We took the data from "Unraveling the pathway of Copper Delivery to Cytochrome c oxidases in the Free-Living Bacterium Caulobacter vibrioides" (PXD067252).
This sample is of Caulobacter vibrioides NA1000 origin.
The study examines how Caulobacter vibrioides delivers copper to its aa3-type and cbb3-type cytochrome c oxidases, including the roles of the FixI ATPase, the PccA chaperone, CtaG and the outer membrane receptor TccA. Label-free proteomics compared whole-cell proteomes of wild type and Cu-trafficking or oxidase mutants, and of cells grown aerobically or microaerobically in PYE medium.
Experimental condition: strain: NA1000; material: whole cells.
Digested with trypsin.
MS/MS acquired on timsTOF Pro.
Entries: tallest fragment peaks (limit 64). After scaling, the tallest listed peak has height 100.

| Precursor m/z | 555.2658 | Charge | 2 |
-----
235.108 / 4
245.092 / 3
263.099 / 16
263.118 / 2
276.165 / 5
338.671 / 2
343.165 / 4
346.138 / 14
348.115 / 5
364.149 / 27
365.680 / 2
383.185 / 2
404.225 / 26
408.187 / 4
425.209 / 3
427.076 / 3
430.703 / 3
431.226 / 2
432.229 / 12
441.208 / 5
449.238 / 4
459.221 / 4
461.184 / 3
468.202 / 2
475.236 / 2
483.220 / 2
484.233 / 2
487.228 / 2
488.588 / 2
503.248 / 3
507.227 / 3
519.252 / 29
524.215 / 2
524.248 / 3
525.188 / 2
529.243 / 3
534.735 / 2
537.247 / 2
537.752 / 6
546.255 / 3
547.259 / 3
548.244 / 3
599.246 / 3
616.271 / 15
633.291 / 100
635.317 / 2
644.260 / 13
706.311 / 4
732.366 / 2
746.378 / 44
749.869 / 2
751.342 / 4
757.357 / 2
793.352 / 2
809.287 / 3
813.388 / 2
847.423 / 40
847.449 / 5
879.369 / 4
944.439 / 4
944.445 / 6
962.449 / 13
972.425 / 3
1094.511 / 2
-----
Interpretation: FDTLNDGATR - 65% or FDTINDGATR - 35%
The sequence fits with Ile and with Leu.
Measured neutral mass: 1108.517 Da
Labelled peaks (best match): 235.108 = a2; 245.092 = b2-H2O; 263.099 = b2; 276.165 = y2; 346.138 = b3-H2O; 364.149 = b3; 404.225 = y4; 459.221 = b4-H2O; 519.252 = y5; 546.255 = p-H2O++; 616.271 = y6-NH3; 633.291 = y6; 706.311 = b6; 746.378 = y7; 847.423 = y8; 944.445 = y9-H2O; 962.449 = y9